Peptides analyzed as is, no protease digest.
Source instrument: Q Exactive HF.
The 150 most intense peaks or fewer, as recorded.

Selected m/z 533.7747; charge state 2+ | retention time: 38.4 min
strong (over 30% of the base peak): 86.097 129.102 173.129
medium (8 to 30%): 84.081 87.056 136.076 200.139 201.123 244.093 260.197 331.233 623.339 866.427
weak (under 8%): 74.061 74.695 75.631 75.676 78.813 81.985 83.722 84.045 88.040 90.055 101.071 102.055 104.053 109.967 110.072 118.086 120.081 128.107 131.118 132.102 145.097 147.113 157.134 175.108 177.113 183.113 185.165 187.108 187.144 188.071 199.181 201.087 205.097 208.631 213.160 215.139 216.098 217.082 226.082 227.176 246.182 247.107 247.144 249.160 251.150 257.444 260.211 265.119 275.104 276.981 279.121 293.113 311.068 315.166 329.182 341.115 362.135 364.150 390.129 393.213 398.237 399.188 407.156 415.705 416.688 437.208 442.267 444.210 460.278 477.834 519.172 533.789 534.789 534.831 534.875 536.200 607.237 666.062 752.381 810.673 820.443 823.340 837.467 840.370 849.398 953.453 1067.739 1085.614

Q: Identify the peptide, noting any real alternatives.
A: SLNEYEAKL
Confidence: secure

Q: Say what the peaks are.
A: 132.102 is y1; 260.197 is y2; 331.233 is y3; 460.278 is y4; 623.339 is y5; 752.381 is y6; 866.427 is y7; 201.123 is b2; 315.166 is b3; 444.210 is b4; 442.267 is y4-H2O; 849.398 is y7-NH3; 183.113 is b2-H2O; 173.129 is a2; 200.139 is internal AK; 201.087 is internal EA; 216.098 is internal NE-CO; 226.082 is internal NE-H2O; 244.093 is internal NE; 265.119 is internal EY-CO; 275.104 is internal EY-H2O; 293.113 is internal EY; 329.182 is internal EAK; 364.150 is internal YEA; 407.156 is internal NEY; 536.200 is internal NEYE; 84.045 is imm. E-H2O; 84.081 is imm. K-NH3; 86.097 is imm. L/I; 87.056 is imm. N; 102.055 is imm. E; 136.076 is imm. Y

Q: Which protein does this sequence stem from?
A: Laminin subunit alpha-3 (LAMA3, Q16787), residues 2027 to 2035.

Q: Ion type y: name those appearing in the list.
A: y1, y2, y3, y4, y5, y6 and y7.